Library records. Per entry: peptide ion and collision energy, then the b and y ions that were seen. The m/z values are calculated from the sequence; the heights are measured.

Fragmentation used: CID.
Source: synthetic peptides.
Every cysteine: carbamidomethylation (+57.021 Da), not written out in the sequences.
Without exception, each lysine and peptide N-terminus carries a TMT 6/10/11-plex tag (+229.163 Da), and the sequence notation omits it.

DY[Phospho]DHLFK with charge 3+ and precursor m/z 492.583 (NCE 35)
{318.718, 20} = y3++
{345.197, 40} = b1
{376.276, 250} = y1
{387.247, 120} = y4++
{420.660, 920} = b4++
{477.202, 400} = b5++
{523.344, 1000} = y2
{550.736, 70} = b6++
{566.276, 60} = y6++
{636.428, 300} = y3
{703.254, 120} = b3
{840.313, 120} = b4

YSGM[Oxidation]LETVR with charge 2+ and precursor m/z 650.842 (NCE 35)
{375.235, 1000} = y3
{393.234, 500} = b1
{480.266, 250} = b2
{537.287, 250} = b3
{617.362, 250} = y5
{684.322, 250} = b4
{797.406, 125} = b5
{908.451, 375} = y8
{926.449, 750} = b6
{1027.497, 125} = b7
{1126.565, 375} = b8

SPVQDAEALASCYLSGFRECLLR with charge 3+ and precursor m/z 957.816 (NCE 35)
{317.202, 80} = b1
{401.287, 20} = y3
{414.255, 60} = b2
{423.734, 10} = y6++
{497.269, 10} = y7++
{513.323, 70} = b3
{561.318, 110} = y4
{569.295, 40} = y9++
{641.382, 100} = b4
{690.360, 40} = y5
{707.369, 40} = y11++
{756.409, 290} = b5
{787.384, 90} = y12++
{827.446, 180} = b6
{830.900, 60} = y13++
{846.461, 50} = y6
{866.419, 90} = y14++
{922.961, 120} = y15++
{993.530, 20} = y7
{1023.001, 60} = y17++
{1027.526, 120} = b8
{1050.551, 50} = y8
{1058.519, 840} = y18++
{1091.544, 30} = b18++
{1116.033, 120} = y19++
{1137.583, 30} = y9
{1140.610, 70} = b9
{1156.065, 140} = b19++
{1180.062, 90} = y20++
{1211.647, 60} = b10
{1229.596, 60} = y21++
{1236.080, 60} = b20++
{1250.667, 20} = y10
{1278.123, 1000} = y22++
{1292.622, 90} = b21++
{1298.679, 10} = b11
{1349.164, 390} = b22++
{1458.710, 20} = b12
{1621.773, 10} = b13
{1734.857, 20} = b14

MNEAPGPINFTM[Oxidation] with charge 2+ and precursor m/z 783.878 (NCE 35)
{267.101, 38} = y2
{414.169, 25} = y3
{475.254, 13} = b2
{528.212, 101} = y4
{604.296, 139} = b3
{675.333, 1000} = b4
{738.349, 63} = y6
{772.386, 13} = b5
{829.408, 63} = b6
{892.423, 912} = y8
{963.460, 127} = y9
{1039.544, 253} = b8
{1153.587, 76} = b9
{1206.546, 13} = y11
{1300.656, 89} = b10
{1401.703, 25} = b11

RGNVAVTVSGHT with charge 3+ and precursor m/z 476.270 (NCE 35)
{201.093, 11} = y4++
{257.124, 43} = y2
{279.172, 33} = b3++
{301.151, 22} = y6++
{314.146, 76} = y3
{328.706, 33} = b4++
{364.224, 109} = b5++
{386.271, 22} = b1
{401.178, 43} = y4
{413.758, 185} = b6++
{443.293, 685} = b2
{464.282, 696} = b7++
{492.759, 11} = y10++
{500.246, 54} = y5
{513.817, 196} = b8++
{557.336, 217} = b3
{585.843, 1000} = b10++
{601.294, 109} = y6
{654.373, 185} = b11++
{656.404, 22} = b4
{700.362, 22} = y7
{727.441, 11} = b5

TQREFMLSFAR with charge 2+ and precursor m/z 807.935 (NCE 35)
{331.218, 51} = b1
{459.276, 154} = b2
{480.257, 77} = y4
{511.768, 103} = b6++
{568.310, 128} = b7++
{578.800, 51} = y9++
{593.341, 77} = y5
{611.826, 282} = b8++
{615.378, 154} = b3
{642.830, 179} = y10++
{685.360, 231} = b9++
{720.879, 590} = b10++
{724.381, 77} = y6
{744.420, 1000} = b4
{871.449, 308} = y7
{891.489, 51} = b5
{1000.492, 282} = y8
{1022.529, 51} = b6
{1135.613, 154} = b7
{1222.645, 103} = b8
{1369.714, 103} = b9
{1440.751, 461} = b10